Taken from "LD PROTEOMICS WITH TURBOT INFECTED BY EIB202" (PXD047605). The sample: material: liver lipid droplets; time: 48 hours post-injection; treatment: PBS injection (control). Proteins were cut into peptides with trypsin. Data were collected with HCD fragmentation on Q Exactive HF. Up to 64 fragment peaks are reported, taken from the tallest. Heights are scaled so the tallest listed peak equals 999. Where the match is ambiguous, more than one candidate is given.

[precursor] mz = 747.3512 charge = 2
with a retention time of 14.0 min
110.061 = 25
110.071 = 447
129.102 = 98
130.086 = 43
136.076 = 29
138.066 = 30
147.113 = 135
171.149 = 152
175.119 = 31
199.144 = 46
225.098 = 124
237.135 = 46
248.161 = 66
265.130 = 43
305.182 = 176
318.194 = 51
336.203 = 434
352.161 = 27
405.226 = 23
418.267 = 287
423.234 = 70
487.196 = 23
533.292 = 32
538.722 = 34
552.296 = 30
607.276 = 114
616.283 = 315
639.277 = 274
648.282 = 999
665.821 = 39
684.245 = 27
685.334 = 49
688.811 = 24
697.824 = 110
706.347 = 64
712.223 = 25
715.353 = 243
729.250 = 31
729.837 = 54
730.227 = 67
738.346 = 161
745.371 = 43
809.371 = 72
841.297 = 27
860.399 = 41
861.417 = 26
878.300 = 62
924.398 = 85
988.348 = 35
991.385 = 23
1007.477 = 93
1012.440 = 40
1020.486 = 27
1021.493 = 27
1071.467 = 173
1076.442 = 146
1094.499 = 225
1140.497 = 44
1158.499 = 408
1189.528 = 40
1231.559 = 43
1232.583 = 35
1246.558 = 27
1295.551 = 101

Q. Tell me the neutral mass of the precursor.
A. Evaluating 2 × (m/z − 1.00728) gives 1492.688 Da.

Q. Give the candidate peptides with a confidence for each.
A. VVHSFDM(ox)EDIGTK
Estimated confidence: 0.99
Competing matches: none close

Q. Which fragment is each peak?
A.
ion	m/z
y11++	648.282
imm(H)	110.071
b3+	336.203
y10+	1158.499
y11-CH4SO++	616.283
y4+	418.267
y11-H2O++	639.277
precursor-CH4SO++	715.353
y10-CH4SO+	1094.499
y3+	305.182
y9+	1071.467
precursor-H2O++	738.346
a2+	171.149
b9+	1076.442
y1+	147.113
int. HS	225.098
y12++	697.824
y11+	1295.551
y1-H2O+	129.102
y8+	924.398
y7+	809.371
b4+	423.234
y2+	248.161
b3-H2O+	318.194
b6+	685.334
int. VH	237.135
b2+	199.144
y10-H2O+	1140.497
y1-NH3+	130.086
y7-CH4SO+	745.371
y11-CH4SO+	1231.559
y8-CH4SO+	860.399
b10+	1189.528
b9-CH4SO+	1012.440
y12-CH4SO++	665.821
b9++	538.722
y5+	533.292
b5-H2O+	552.296
y12-H2O++	688.811
int. HSFD	487.196
b4-H2O+	405.226

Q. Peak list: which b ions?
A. b2, b3, b4, b6, b9 and b10.